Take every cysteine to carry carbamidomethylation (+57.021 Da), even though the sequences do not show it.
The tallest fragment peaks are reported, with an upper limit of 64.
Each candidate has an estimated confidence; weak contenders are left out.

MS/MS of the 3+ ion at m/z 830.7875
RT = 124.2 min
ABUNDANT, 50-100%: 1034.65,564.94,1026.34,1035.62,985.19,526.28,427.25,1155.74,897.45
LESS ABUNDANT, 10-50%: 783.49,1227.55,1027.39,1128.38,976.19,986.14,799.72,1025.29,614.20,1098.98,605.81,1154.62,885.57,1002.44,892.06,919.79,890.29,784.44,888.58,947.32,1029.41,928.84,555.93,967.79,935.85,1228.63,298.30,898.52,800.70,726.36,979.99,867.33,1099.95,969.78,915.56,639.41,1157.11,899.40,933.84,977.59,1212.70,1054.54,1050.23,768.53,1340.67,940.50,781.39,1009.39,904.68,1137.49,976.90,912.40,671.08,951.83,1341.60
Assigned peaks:
b8 915.56
b9 1029.41
b10 1128.38
b10^2+ 564.94
b11 1227.55
b11^2+ 614.20
b12 1340.67
b12^2+ 671.08
b14^2+ 799.72
b17^2+ 928.84
b18^2+ 985.19
b19^2+ 1034.65
b20^2+ 1098.98
b21^2+ 1155.74
b8-18 897.45
b18-18^2+ 976.19
b8-18 iso1 898.52
b11 iso1 1228.63
b12 iso1 1341.60
First choice: SVYAHFPINVVIQENGSLVEIR(+6.02)
Certainty: firm, 99%
Alternative assignments: none
Precursor error: +1.3 ppm
Matched intensity: 38%
Neutral mass: 2489.341 Da
Stretches of unproven order: S1-I8, Q13-E14, N15-S17

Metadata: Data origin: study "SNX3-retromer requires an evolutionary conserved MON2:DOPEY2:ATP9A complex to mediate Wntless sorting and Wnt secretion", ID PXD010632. Organism: Homo sapiens. Conditions of this sample: strain: RPE-1; material: cell lysate; extract: GFP nanotrap immunoprecipitation; silac channels: GFP (light), GFP-SNX3 (medium), GFP-SNX12 (heavy). Digestion of the proteins employed trypsin. Instrument: LTQ Orbitrap Velos, CID. The fragment scans are low resolution (about ±0.5 m/z).